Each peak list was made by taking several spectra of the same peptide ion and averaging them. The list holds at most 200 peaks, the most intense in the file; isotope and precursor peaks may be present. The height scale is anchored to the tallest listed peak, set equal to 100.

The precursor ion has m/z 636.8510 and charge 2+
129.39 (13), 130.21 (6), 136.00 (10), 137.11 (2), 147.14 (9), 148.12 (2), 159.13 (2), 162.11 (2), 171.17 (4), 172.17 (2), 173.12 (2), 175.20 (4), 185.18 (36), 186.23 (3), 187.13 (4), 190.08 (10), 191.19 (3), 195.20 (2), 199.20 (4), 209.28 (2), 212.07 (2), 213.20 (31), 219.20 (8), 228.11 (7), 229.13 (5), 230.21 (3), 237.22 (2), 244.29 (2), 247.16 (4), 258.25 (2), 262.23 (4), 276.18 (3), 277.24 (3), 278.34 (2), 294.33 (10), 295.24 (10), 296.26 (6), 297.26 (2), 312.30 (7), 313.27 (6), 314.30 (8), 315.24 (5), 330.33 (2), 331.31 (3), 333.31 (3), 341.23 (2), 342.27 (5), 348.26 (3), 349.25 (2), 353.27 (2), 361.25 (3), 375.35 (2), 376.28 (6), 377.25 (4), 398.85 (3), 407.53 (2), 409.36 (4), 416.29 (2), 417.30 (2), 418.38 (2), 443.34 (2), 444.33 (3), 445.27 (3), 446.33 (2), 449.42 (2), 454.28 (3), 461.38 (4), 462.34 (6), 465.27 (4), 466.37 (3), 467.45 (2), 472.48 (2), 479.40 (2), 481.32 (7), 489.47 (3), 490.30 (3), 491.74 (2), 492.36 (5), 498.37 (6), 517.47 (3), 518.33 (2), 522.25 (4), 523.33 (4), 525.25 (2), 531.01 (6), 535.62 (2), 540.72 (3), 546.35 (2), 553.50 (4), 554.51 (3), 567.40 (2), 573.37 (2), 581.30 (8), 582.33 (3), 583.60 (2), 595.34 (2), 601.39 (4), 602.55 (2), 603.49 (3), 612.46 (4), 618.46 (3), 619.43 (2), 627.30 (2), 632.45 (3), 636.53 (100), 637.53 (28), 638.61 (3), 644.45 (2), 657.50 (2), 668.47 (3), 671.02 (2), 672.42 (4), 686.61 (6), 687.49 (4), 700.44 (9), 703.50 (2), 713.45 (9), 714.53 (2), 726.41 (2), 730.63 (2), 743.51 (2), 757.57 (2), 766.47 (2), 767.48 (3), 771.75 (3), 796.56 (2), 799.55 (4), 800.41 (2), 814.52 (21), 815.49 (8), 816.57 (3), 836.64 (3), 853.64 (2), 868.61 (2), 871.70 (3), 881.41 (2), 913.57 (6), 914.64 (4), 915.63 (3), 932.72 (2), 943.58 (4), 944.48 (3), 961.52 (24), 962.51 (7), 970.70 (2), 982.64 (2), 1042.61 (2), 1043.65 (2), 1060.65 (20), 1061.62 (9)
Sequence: LVVFTTNHVDK
ID confidence: very strong
Modified residues: none
Chemical formula: C58H93N15O17
Intensity explained: 29%
Bond coverage: 9 of 10
Fragment annotation: {"147.14": "y1", "185.18": "a2", "195.20": "b2-H2O", "213.20": "b2", "262.23": "y2", "294.33": "b3-H2O", "312.30": "b3", "361.25": "y3", "498.37": "y4", "531.01": "y9++", "595.34": "y5-NH3", "612.46": "y5", "713.45": "y6", "714.53": "y6 isotope", "757.57": "b7-H2O", "814.52": "y7", "815.49": "y7 isotope", "961.52": "y8", "962.51": "y8 isotope", "1042.61": "y9-H2O", "1060.65": "y9", "1061.62": "y9 isotope"}

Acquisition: Organism(s): Zea mays. How were the ions fragmented? By HCD. Fragment masses are of low resolution, good to about 0.5 m/z.